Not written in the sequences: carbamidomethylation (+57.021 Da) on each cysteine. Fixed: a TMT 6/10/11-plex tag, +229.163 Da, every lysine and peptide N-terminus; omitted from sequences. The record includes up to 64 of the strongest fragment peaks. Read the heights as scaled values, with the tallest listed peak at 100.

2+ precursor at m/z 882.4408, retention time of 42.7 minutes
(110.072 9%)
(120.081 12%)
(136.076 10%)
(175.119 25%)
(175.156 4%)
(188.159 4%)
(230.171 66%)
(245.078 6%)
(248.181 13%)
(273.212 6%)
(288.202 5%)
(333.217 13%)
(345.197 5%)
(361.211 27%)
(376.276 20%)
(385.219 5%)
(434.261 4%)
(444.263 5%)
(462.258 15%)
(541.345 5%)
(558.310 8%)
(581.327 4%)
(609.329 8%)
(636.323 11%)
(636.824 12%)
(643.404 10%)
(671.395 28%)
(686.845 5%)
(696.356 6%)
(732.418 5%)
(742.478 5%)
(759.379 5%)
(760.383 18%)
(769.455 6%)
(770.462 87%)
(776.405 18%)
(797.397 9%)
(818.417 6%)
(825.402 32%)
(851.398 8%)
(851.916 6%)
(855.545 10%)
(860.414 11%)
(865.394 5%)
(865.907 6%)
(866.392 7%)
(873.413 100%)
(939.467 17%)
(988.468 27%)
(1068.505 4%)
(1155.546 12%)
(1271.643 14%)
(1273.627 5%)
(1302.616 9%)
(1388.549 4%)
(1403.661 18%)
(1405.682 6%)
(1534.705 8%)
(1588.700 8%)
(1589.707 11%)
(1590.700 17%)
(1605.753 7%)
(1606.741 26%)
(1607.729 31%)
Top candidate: MTFSEYPYNNLR
Certainty: 0.99
Precursor mass error: +6.7 ppm
Backbone bonds with an ion: 8 of 11
Observed mass: 1762.867 Da
Order not shown by the fragments: P7-N10
Peak assignments:
- F immonium, 120.081
- Y immonium, 136.076
- y1, 175.119
- intact tag, 230.171
- y2, 288.202
- a1, 333.217
- b1, 361.211
- y3-NH3, 385.219
- a2, 434.261
- b2, 462.258
- a3, 581.327
- b3, 609.329
- b4, 696.356
- y6-NH3, 759.379
- y6, 776.405
- b5, 825.402
- y7, 939.467
- b6, 988.468
- y8, 1068.505
- y9, 1155.546
- y10, 1302.616
- y11, 1403.661

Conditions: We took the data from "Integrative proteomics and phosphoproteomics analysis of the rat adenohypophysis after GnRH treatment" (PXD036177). Sample species: Rattus norvegicus. Adenohypophysis lysed in 8 M urea, reduced, alkylated, trypsin digested, TMT labelled, high-pH reverse-phase fractionated, IMAC phosphopeptide enrichment; EASY-nLC 1200 nanoLC coupled to Q Exactive HF-X, DDA, MaxQuant. Experimental condition: material: adenohypophysis; multiplexed conditions: negative control and GnRH (gonadorelin) treated. Peptides were generated by digestion with trypsin. The method of fragmentation was HCD.